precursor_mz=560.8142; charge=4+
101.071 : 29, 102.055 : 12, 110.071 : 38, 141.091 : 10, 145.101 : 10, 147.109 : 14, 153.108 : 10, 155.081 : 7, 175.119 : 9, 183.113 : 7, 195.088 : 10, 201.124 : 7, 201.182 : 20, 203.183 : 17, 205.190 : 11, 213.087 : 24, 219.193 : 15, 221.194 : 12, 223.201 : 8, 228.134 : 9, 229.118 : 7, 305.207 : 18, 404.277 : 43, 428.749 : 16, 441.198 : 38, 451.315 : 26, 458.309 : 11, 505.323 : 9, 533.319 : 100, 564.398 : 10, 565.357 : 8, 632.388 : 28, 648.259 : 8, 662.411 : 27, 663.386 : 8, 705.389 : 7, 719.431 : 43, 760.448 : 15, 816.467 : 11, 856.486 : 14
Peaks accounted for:
101.071: imm. Q
102.055: imm. E
110.071: imm. H
155.081: internal-GP
195.088: internal-HG
201.124: internal-EV-CO
213.087: internal-PD
228.134: internal-VQ
229.118: internal-EV
404.277: b(1)
428.749: y(6)^2+
441.198: internal-PDID
451.315: y(1)
505.323: a(2)
533.319: b(2)
565.357: y(3)
632.388: b(3)
662.411: y(4)
705.389: y(11)^2+
719.431: y(5)
760.448: b(4)
856.486: y(6)
Assignment: (itraq8)-VEVQAPDIDIHGPGGK(itraq8)
Confidence in the match: 99%
Monoisotopic mass: 2239.2422 Da
Matched intensity: 71%
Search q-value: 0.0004
Protein match: AHNAK nucleoprotein (AHNAK, A0A452EQJ4)
Organism: Capra hircus
Measured neutral mass: 2239.228 Da
Order taken from the database: P6-I10

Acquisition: The analysed material came from Capra hircus. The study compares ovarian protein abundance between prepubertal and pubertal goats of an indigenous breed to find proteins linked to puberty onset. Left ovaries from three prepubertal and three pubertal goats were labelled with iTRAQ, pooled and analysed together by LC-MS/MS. Sample details: strain: Anhui white goat; material: ovary; itraq mix: prepubertal and pubertal ovaries. Digestion protease: trypsin. The instrument used was Q Exactive HF.